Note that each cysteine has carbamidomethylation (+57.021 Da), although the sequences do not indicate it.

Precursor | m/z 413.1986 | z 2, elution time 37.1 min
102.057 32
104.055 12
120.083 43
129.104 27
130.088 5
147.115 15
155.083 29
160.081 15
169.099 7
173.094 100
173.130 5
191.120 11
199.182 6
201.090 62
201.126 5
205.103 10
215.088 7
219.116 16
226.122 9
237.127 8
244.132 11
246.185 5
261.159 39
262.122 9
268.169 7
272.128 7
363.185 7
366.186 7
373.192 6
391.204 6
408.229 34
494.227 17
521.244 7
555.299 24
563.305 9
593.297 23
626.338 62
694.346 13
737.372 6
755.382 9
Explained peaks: {"363.185": "y3", "494.227": "y4", "593.297": "y5", "694.346": "y6", "215.088": "b2-H2O", "205.103": "a2", "104.055": "immonium M"}
Putative IDs:
1. MTVMMGR - fairly confident
PTMs: none | Formula: C32H60N10O9S3 | Error: +14.5 ppm | Order not shown by the fragments: M5-R7

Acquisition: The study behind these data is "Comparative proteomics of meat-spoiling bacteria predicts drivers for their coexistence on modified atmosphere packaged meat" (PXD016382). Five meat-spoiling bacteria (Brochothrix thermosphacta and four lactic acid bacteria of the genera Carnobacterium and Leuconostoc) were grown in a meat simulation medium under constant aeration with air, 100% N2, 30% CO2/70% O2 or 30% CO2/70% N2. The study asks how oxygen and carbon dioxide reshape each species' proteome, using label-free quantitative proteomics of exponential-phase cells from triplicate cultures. Conditions of this sample: material: bacterial cells; medium: meat simulation medium; time: exponential growth phase. Digest: trypsin. The instrument in this experiment was Q Exactive HF-X; ions were fragmented by HCD.